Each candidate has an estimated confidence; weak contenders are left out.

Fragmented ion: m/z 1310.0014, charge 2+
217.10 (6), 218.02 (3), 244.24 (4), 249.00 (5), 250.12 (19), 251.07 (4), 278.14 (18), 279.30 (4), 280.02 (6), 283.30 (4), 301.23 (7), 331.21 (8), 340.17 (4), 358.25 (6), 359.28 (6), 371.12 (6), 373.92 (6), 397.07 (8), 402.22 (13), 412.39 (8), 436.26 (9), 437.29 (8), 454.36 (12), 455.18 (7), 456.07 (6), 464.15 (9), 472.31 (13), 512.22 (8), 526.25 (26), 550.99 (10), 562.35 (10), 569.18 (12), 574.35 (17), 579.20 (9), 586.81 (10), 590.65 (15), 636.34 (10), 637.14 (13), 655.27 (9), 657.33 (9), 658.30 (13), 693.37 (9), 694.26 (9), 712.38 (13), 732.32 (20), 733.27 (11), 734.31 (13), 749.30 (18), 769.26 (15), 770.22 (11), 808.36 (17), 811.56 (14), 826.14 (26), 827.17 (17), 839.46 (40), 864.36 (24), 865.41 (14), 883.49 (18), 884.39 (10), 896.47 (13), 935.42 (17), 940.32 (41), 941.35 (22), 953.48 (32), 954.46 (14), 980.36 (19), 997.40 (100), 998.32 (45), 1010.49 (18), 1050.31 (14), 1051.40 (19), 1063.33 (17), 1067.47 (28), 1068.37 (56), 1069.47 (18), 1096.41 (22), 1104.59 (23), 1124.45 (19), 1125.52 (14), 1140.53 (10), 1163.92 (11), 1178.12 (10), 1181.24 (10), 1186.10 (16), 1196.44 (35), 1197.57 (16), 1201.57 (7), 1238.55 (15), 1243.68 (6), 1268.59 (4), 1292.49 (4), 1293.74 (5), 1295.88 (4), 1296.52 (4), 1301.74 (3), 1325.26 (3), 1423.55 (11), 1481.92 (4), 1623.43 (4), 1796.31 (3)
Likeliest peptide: TDNAGDQHGGGGGGGGGAGAAGGGGGGENYDD
Confidence: 99%
PTMs: none | Bond coverage: 24 of 31 | Protein match: Heterogeneous nuclear ribonucleoprotein L (HNRNPL, P14866)
Peak labels: 249.00 [y2], 412.39 [y3], 526.25 [y4], 655.27 [y5], 712.38 [y6], 769.26 [y7], 826.14 [y8], 883.49 [y9], 940.32 [y10], 997.40 [y11], 1068.37 [y12], 1196.44 [y14], 217.10 [b2], 331.21 [b3], 402.22 [b4], 574.35 [b6], 839.46 [b8], 896.47 [b9], 953.48 [b10], 1010.49 [b11], 1067.47 [b12], 1124.45 [b13], 1238.55 [b15], 1423.55 [b18], 1104.59 [b29^2], 1186.10 [b30^2], 1243.68 [b31^2], 694.26 [y6-H2O], 808.36 [y8-H2O], 980.36 [y11-NH3], 1051.40 [y12-NH3], 935.42 [b10-H2O], 1096.41 [a13], 1050.31 [b12-NH3 or y12-H2O], 827.17 [y8 M+1], 884.39 [y9 M+1], 941.35 [y10 M+1], 954.46 [b10 M+1], 998.32 [y11 M+1], 1069.47 [y12 M+1], 1125.52 [b13 M+1], 1197.57 [y14 M+1]

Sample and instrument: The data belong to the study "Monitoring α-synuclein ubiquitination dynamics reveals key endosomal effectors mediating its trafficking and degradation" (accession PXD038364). The sample is from Homo sapiens. Sample details: method: HCD, ion trap MS2, MaxQuant peak list partition of pooled runs; content: spectra pooled from all runs. Digest: trypsin. Expect fragment mass errors of up to 0.5 m/z.